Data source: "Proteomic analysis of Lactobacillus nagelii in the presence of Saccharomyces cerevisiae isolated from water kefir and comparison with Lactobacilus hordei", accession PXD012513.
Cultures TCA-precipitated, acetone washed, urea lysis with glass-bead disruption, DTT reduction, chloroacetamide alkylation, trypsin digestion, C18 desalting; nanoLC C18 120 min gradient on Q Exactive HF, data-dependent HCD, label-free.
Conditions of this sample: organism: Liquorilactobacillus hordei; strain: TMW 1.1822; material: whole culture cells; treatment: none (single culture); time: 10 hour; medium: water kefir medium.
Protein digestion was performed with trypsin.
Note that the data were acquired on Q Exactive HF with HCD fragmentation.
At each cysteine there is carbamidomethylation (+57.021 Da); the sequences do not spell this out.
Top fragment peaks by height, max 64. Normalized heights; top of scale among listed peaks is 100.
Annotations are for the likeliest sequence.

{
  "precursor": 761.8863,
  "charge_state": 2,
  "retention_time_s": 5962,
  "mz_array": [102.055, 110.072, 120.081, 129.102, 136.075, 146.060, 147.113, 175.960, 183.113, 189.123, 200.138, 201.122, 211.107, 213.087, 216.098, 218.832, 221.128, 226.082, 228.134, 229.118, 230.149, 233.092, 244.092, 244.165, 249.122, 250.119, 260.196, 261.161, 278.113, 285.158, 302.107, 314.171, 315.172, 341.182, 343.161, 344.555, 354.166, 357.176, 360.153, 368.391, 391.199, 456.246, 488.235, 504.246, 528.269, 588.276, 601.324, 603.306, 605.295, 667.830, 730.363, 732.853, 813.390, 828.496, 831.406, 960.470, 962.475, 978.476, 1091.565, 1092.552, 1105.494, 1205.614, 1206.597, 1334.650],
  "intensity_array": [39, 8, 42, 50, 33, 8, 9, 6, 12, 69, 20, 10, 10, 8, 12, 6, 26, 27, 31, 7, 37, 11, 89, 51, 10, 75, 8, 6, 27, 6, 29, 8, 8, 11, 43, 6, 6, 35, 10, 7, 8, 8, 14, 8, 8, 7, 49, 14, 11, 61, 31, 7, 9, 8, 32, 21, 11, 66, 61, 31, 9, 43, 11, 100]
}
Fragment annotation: 102.055: imm E | 120.081: imm F | 189.123: y2 | 200.138: LN-CO internal | 201.122: EV-CO internal | 211.107: EV-H2O internal | 216.098: NE-CO internal | 221.128: TF-CO internal | 226.082: NE-H2O internal | 228.134: LN internal | 229.118: EV internal | 230.149: b2 | 244.092: NE internal | 249.122: TF internal | 261.161: FL internal | 341.182: b3-H2O | 343.161: NEV internal | 357.176: b6-NH3²⁺ | 456.246: LNEV internal | 488.235: b4 | 504.246: FLNE internal | 528.269: y5-NH3 | 601.324: b5 | 603.306: b10²⁺ | 667.830: b11²⁺ | 730.363: b6 | 813.390: b7-H2O | 831.406: b7 | 960.470: b8-H2O | 978.476: b8 | 1091.565: b9 | 1205.614: b10 | 1334.650: b11
Possible peptides:
1) TKEEIETFLNEVA | 99%
PTMs: none | Calculated mass: 1521.7563 Da | Precursor mass error: +1.2 ppm | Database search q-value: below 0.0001 | Order not fixed by the main ion series: T1-K2, V12-A13